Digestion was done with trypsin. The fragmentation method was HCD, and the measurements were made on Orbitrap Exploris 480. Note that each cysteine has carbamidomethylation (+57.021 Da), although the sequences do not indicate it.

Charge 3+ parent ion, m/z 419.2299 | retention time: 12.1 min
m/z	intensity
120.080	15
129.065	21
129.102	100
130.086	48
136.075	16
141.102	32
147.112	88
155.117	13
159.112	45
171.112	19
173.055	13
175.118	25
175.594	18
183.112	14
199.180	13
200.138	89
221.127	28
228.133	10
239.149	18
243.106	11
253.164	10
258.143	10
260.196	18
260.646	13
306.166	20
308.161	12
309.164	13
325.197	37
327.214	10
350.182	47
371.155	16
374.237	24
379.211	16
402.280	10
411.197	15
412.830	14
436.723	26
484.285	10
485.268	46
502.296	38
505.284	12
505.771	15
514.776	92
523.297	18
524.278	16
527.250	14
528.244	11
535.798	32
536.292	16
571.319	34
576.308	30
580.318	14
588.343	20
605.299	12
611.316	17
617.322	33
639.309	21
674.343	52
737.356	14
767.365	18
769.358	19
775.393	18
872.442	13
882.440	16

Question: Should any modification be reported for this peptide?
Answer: No, nothing to report.

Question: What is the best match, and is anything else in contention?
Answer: NIRPTGDQNIK
Match confidence: 99%
Other contenders: none close

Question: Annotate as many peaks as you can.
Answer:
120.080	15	?
129.065	21	?
129.102	100	y1-H2O
130.086	48	y1-NH3
136.075	16	?
141.102	32	?
147.112	88	y1
155.117	13	?
159.112	45	?
171.112	19	?
173.055	13	int(GD)
175.118	25	?
175.594	18	?
183.112	14	?
199.180	13	?
200.138	89	a2
221.127	28	?
228.133	10	b2
239.149	18	?
243.106	11	int(QN)
253.164	10	?
258.143	10	?
260.196	18	y2
260.646	13	?
306.166	20	?
308.161	12	?
309.164	13	y5++
325.197	37	?
327.214	10	?
350.182	47	?
371.155	16	int(PTGD)
374.237	24	y3
379.211	16	?
402.280	10	?
411.197	15	?
412.830	14	?
436.723	26	y8++
484.285	10	y4-H2O
485.268	46	y4-NH3
502.296	38	y4
505.284	12	?
505.771	15	y9-H2O++
514.776	92	y9++
523.297	18	?
524.278	16	?
527.250	14	?
528.244	11	?
535.798	32	?
536.292	16	?
571.319	34	y10++
576.308	30	?
580.318	14	?
588.343	20	?
605.299	12	?
611.316	17	?
617.322	33	y5
639.309	21	?
674.343	52	y6
737.356	14	b7-NH3
767.365	18	?
769.358	19	?
775.393	18	y7
872.442	13	y8
882.440	16	b8

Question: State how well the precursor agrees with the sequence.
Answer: The deviation from the calculated m/z of 419.2300 is -0.1 ppm.

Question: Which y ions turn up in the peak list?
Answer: y1, y2, y3, y4, y5, y6, y7, y8, y9 and y10.

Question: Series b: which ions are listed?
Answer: b2 and b8.